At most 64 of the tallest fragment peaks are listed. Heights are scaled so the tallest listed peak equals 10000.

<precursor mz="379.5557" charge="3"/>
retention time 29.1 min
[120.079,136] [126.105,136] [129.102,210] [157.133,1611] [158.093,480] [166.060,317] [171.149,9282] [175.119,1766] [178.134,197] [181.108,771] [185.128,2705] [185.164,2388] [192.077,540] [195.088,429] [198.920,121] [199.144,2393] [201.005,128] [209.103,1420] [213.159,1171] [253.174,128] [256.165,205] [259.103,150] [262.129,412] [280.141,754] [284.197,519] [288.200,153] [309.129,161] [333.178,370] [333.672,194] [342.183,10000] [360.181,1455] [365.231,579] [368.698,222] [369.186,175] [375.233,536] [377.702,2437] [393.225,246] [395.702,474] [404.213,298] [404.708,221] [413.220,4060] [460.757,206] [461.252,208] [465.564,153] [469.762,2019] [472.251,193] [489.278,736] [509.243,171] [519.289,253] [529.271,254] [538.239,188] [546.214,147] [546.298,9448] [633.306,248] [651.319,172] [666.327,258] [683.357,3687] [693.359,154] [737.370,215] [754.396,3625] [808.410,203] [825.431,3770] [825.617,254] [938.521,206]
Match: VVIAAHGNSIR (99%)
Molecular formula: C49H85N17O14
Theoretical neutral mass: 1135.6462 Da
Precursor error: -0.8 ppm
Backbone bonds with an ion: 9 of 10
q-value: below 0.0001
Source protein: 2,3-bisphosphoglycerate-dependent phosphoglycerate mutase (gpmA, Q1LRT9)
Residues: 177-187
Precursor neutral mass: 1135.645 Da
Residues the ladder does not order: none
Assigned peaks: {"342.183": "y6++", "546.298": "y5", "171.149": "a2", "413.220": "y8++", "825.431": "y8", "683.357": "y6", "754.396": "y7", "185.128": "int(IA)", "377.702": "y7++", "199.144": "b2", "185.164": "int(VI-CO)", "469.762": "y9++", "175.119": "y1", "157.133": "int(IA-CO)", "209.103": "int(AH)", "213.159": "int(VI)", "181.108": "int(AH-CO)", "280.141": "int(AAH)", "489.278": "y4", "375.233": "y3", "284.197": "int(VIA)", "158.093": "y1-NH3", "195.088": "int(HG)", "333.178": "y6-H2O++", "404.213": "y8-H2O++", "666.327": "y6-NH3", "529.271": "y5-NH3", "393.225": "int(IAAH)", "368.698": "y7-H2O++", "404.708": "y8-NH3++", "737.370": "y7-NH3", "461.252": "y9-NH3++", "460.757": "y9-H2O++", "938.521": "y9", "256.165": "int(IAA)", "808.410": "y8-NH3", "333.672": "y6-NH3++", "472.251": "y4-NH3", "369.186": "y7-NH3++", "309.129": "int(HGN)", "288.200": "y2", "259.103": "int(GNS)"}

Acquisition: Sample species: Cupriavidus metallidurans CH34. Sample details: medium: Tris-buffered mineral salt medium with sodium gluconate. Enzymatic digestion was performed using trypsin. The measurements used Orbitrap Exploris 480 as the mass spectrometer and HCD for fragmentation.